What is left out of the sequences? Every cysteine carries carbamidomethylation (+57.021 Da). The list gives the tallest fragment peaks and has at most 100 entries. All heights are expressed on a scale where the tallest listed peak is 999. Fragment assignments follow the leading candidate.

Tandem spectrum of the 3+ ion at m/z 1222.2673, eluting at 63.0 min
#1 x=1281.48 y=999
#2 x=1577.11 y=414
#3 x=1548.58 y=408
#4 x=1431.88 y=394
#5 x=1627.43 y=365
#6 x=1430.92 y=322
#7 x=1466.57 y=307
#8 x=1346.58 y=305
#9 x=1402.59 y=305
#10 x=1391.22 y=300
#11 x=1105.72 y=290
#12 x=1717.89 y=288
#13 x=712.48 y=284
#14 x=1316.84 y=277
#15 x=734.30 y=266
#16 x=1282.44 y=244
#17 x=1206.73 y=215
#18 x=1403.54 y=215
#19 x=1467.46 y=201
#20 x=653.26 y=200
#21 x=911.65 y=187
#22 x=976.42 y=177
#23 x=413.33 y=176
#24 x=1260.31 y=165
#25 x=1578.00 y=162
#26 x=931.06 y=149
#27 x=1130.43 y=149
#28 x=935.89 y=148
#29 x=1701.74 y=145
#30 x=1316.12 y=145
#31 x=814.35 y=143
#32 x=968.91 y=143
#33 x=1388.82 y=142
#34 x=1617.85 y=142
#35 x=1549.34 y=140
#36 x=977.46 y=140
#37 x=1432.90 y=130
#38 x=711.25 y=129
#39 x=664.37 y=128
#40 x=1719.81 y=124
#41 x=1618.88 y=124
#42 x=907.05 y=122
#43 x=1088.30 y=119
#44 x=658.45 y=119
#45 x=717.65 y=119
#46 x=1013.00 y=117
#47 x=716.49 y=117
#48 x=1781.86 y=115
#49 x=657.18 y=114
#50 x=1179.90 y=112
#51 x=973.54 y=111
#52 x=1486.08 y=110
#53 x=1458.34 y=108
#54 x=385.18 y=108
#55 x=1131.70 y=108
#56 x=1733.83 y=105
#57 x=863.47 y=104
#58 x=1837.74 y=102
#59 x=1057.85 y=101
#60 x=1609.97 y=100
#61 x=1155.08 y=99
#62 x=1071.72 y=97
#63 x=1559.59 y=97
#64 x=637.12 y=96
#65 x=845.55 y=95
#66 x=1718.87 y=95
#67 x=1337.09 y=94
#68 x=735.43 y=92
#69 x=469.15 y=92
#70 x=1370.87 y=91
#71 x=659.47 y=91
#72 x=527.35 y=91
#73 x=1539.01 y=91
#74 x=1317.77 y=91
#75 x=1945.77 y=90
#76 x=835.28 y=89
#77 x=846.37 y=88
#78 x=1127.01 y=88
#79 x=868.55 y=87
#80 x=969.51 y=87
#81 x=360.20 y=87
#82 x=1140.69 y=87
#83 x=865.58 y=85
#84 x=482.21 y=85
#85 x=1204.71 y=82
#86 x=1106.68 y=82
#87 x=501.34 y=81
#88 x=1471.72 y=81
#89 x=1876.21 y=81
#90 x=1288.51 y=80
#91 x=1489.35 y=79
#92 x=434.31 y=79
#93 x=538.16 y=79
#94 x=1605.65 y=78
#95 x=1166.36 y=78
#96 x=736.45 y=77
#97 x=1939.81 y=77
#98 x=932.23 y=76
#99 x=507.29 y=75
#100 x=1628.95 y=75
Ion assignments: 911.65 = y8 | 658.45 = y12++ | 1430.92 = y13 | 1719.81 = y16 | 968.91 = y18++ | 1466.57 = y27++ | 413.33 = b4 | 734.30 = b7 | 863.47 = b8 | 976.42 = b9 | 1105.72 = b10 | 1388.82 = b13 | 973.54 = b18++ | 845.55 = b8-H2O | 735.43 = b7 iso1 | 977.46 = b9 iso1 | 1106.68 = b10 iso1
Interpretation: LAEVTGYEIEPADDLIESSSDN[Deamidated]GAYITVHSAIKR
Confidence: 40%
Observed mass: 3663.780 Da

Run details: The biological source of the sample is Cutibacterium granulosum DSM 20700. The digest was prepared with trypsin. The fragmentation method was CID, and the measurements were made on Orbitrap Fusion Lumos. The fragment scans are low resolution (about ±0.5 m/z).